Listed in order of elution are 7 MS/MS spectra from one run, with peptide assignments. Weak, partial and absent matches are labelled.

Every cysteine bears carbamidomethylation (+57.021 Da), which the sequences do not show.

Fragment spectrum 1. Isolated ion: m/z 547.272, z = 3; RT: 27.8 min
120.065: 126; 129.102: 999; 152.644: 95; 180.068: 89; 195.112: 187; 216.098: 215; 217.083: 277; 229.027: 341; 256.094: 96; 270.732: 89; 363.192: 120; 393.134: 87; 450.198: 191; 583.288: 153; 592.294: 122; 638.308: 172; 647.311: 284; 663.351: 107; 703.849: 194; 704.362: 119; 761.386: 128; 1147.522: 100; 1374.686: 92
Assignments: 120.065 is y1, 583.288 is b12 2+, 647.311 is b13 2+, 703.849 is b14 2+, 216.098 is y2-H2O, 217.083 is y2-NH3, 638.308 is b13-H2O 2+
Candidate sequences:
- KSSSFSRSGPGSQLNT | 0.90
Modifications: none | Elemental formula: C67H110N22O26 | Calculated mass: 1638.7962 Da | Intensity explained: 32%

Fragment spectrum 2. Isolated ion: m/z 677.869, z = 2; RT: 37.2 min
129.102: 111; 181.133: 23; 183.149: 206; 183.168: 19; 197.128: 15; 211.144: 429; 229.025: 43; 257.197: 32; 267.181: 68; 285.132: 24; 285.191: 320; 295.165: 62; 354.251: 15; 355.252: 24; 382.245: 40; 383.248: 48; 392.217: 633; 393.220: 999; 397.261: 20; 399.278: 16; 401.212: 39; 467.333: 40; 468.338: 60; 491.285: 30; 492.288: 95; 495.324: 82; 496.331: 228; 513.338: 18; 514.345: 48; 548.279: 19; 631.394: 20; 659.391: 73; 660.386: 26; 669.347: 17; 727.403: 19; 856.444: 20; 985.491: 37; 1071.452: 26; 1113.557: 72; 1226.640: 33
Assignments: 401.212 is y3, 727.403 is y6, 856.444 is y7, 985.491 is y8, 1113.557 is y9, 1226.640 is y10, 548.279 is y9-H2O 2+, 669.347 is prec-NH3 2+
Candidate sequences:
- KIQEENVIPRE | 0.90
Modifications: none | Elemental formula: C58H99N17O20 | Calculated mass: 1353.7252 Da | Intensity explained: 6%

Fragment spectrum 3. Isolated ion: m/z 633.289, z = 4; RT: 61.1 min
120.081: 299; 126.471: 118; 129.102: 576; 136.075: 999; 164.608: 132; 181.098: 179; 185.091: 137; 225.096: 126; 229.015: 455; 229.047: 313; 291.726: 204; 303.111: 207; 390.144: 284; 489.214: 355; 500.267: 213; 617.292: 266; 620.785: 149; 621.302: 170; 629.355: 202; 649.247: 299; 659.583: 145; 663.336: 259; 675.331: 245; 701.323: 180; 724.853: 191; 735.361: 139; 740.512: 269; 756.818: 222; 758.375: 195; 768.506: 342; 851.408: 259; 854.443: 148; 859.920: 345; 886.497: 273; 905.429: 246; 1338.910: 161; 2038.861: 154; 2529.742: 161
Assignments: 303.111 is y2, 390.144 is y3, 489.214 is y4, 649.247 is y5, 756.818 is y12 2+, 500.267 is b4, 663.336 is b5, 905.429 is b7, 859.920 is b14 2+, 185.091 is b3-H2O 2+, 758.375 is b12-NH3 2+, 851.408 is b14-NH3 2+, 617.292 is prec-CH4SO 4+, 136.075 is immonium Y
Candidate sequences:
- KEELYQNLTREQADYCVSHM(+15.99) | 0.90
Modifications: oxidation on M20 | Elemental formula: C106H164N30O38S2 | Calculated mass: 2529.1264 Da | Intensity explained: 45%

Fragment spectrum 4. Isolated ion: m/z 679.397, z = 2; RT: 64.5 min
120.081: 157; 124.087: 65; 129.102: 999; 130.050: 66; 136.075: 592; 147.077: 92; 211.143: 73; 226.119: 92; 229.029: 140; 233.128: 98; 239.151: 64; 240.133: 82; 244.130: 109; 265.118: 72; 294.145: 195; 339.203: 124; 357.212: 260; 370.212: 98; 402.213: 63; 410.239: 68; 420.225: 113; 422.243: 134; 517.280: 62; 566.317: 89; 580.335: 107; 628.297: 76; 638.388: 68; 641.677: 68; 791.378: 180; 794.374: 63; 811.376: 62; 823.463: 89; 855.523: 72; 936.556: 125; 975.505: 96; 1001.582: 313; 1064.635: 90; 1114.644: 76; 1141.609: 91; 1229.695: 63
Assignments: 147.077 is y1, 294.145 is y2, 422.243 is y3, 1001.582 is y9, 1114.644 is y10, 1229.695 is y11, 244.130 is b2, 357.212 is b3, 638.388 is b6, 823.463 is b8, 936.556 is b9, 1064.635 is b10, 130.050 is y1-NH3, 226.119 is b2-H2O, 339.203 is b3-H2O, 370.212 is int. LAQG, 410.239 is int. PLAQ, 120.081 is immonium F
Candidate sequences:
- KDLPLAQGIKFQ | 0.99
Modifications: none | Elemental formula: C63H104N16O17 | Calculated mass: 1356.7765 Da | Intensity explained: 40%

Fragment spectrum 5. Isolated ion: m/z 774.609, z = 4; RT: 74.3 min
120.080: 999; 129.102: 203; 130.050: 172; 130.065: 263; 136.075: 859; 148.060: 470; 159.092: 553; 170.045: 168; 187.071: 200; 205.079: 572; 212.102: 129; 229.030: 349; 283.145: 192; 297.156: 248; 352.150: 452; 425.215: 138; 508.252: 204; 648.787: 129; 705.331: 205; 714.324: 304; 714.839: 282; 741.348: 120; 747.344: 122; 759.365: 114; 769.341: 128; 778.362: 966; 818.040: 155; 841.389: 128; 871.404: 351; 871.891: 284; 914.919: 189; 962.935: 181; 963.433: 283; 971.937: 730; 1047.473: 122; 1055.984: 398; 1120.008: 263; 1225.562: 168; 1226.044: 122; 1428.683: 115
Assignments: 148.060 is y1, 205.079 is y2, 352.150 is y3, 714.324 is b12 2+, 778.362 is b13 2+, 871.404 is b14 2+, 914.919 is b15 2+, 971.937 is b16 2+, 1055.984 is b18 2+, 1120.008 is b19 2+, 130.050 is y1-H2O, 187.071 is y2-H2O, 648.787 is b11-H2O 2+, 705.331 is b12-H2O 2+, 962.935 is b16-H2O 2+, 963.433 is b16-NH3 2+, 1047.473 is b18-NH3 2+, 1225.562 is b21-H2O 2+, 1226.044 is b21-NH3 2+, 212.102 is int. NP, 297.156 is int. PAQ, 425.215 is int. PAQQ, 120.080 is immonium F, 136.075 is immonium Y, 159.092 is immonium W
Candidate sequences:
- KCQVKDHEDSSLQWSNPAQQTLYFGE | 0.90
Modifications: only the fixed ones | Elemental formula: C134H199N37O46S | Calculated mass: 3094.4091 Da | Intensity explained: 76%

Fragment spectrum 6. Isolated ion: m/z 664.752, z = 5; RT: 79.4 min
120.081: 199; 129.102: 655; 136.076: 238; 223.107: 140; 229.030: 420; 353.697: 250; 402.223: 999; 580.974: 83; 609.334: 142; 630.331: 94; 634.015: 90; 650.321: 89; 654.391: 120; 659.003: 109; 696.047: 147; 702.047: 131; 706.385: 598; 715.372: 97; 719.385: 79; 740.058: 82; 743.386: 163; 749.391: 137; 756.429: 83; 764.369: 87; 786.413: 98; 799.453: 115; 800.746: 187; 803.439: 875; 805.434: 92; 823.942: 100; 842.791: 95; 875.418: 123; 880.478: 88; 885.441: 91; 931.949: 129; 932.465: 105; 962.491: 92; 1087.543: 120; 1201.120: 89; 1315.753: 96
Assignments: 609.334 is y5, 706.385 is y6, 353.697 is y6 2+, 803.439 is y7, 402.223 is y7 2+, 634.015 is b16 3+, 696.047 is b18 3+, 749.391 is b19 3+, 786.413 is y7-NH3, 136.076 is immonium Y
Candidate sequences:
- KVTLEYRPVIDKTLNEADCATVPPAIRSY | 0.60
- none of these | 0.40

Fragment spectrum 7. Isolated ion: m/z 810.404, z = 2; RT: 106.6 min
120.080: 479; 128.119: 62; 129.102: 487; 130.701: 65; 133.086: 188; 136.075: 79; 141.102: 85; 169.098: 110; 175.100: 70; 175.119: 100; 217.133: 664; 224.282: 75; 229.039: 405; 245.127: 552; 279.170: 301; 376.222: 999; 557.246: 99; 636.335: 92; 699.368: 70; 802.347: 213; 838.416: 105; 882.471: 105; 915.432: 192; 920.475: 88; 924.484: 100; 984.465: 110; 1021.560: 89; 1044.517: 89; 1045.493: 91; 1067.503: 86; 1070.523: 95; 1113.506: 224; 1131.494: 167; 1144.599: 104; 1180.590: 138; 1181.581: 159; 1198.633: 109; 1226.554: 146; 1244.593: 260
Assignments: 279.170 is y2, 376.222 is y3, 802.347 is b6, 915.432 is b7, 1131.494 is b9, 1244.593 is b10, 1067.503 is b9-CH4SO, 1113.506 is b9-H2O, 557.246 is b9-H2O 2+, 1180.590 is b10-CH4SO, 1226.554 is b10-H2O, 217.133 is int. PF-CO, 245.127 is int. PF, 120.080 is immonium F, 136.075 is immonium Y
Candidate sequences:
- KM(+15.99)YESFIESLPFL | 0.90
Modifications: oxidation on M2 | Elemental formula: C77H114N14O22S | Calculated mass: 1618.7953 Da | Intensity explained: 60%

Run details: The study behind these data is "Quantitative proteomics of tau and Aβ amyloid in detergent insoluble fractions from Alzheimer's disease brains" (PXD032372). The sample was prepared from Homo sapiens. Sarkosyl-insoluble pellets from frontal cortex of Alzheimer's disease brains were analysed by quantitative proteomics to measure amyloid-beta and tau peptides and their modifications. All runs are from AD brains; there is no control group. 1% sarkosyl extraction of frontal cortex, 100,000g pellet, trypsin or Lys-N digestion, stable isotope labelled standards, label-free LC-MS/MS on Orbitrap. Protein digestion was performed with Lys-N. Acquisition details: instrument Orbitrap Eclipse, fragmentation HCD.